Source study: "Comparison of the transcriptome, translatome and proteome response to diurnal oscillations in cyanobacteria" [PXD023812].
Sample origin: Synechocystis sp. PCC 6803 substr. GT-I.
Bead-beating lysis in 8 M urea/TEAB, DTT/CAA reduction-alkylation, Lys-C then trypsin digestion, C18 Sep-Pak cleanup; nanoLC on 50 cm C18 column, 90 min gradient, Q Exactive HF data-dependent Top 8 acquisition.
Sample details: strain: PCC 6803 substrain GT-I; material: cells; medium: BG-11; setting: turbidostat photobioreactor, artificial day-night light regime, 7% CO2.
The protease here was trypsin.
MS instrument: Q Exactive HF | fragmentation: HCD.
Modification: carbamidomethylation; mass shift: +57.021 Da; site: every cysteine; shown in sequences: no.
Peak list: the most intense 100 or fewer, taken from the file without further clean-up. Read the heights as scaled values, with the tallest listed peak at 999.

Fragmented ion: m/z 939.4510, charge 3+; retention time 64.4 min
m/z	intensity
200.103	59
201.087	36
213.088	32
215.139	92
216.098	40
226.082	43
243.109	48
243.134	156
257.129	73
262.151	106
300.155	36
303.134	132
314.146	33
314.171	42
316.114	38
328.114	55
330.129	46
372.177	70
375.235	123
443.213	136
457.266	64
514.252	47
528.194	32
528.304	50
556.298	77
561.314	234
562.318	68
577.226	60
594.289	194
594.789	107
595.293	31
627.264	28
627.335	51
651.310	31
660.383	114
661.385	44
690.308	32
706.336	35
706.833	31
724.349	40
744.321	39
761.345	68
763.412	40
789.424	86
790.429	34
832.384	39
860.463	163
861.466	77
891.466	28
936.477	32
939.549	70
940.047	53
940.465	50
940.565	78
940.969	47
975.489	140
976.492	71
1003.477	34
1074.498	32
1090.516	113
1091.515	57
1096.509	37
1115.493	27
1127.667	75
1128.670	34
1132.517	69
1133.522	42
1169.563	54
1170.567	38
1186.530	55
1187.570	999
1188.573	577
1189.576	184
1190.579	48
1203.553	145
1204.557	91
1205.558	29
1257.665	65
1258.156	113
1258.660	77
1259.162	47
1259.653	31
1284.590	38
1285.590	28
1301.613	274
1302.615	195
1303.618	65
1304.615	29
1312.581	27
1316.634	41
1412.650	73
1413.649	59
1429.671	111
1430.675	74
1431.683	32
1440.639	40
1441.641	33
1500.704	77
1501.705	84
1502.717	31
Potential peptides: {"LEEALANFDEALAQNPDDAEVWLSR": "high"}
Modified residues: none
Theoretical neutral mass: 2815.3301 Da
Precursor error: +0.4 ppm
Explained intensity: 80%
Bonds covered: 20 of 24
Source protein: Sll1628 protein (sll1628, P73719)
Protein positions: 316-340
Species: Synechocystis sp.
Labelled peaks: 200.103 = internal-AQ | 201.087 = internal-EA | 213.088 = internal-PD | 215.139 = a2 | 243.109 = internal-QN | 243.134 = b2 | 262.151 = y2 | 300.155 = internal-AEV | 314.146 = internal-AQN | 314.171 = internal-EAL | 316.114 = internal-DEA | 328.114 = internal-PDD | 330.129 = internal-EEA | 372.177 = b3 | 375.235 = y3 | 443.213 = b4 | 528.194 = internal-PDDAE | 528.304 = a5 | 556.298 = b5 | 561.314 = y4 | 562.318 = y4 M+1 | 594.289 = y10²⁺ | 594.789 = y10²⁺ M+1 | 595.293 = y10²⁺ M+2 | 627.264 = internal-PDDAEV | 627.335 = b6 | 651.310 = y11²⁺ | 660.383 = y5 | 661.385 = y5 M+1 | 706.336 = y12-H2O²⁺ | 706.833 = y12-H2O²⁺ M+1 | 724.349 = b7-NH3 | 789.424 = y6 | 790.429 = y6 M+1 | 860.463 = y7 | 861.466 = y7 M+1 | 975.489 = y8 | 976.492 = y8 M+1 | 1003.477 = b9 | 1090.516 = y9 | 1091.515 = y9 M+1 | 1115.493 = b10-NH3 | 1132.517 = b10 | 1133.522 = b10 M+1 | 1169.563 = y10-H2O | 1170.567 = y10-H2O M+1 | 1186.530 = b11-NH3 | 1187.570 = y10 | 1188.573 = y10 M+1 | 1189.576 = y10 M+2 | 1190.579 = y10 M+3 | 1203.553 = b11 | 1204.557 = b11 M+1 | 1205.558 = b11 M+2 | 1284.590 = y11-NH3 | 1285.590 = y11-NH3 M+1 | 1301.613 = y11 | 1302.615 = y11 M+1 | 1303.618 = y11 M+2 | 1304.615 = y11 M+3 | 1316.634 = b12 | 1412.650 = y12-NH3 | 1413.649 = y12-NH3 M+1 | 1429.671 = y12 | 1430.675 = y12 M+1 | 1431.683 = y12 M+2 | 1500.704 = y13 | 1501.705 = y13 M+1 | 1502.717 = y13 M+2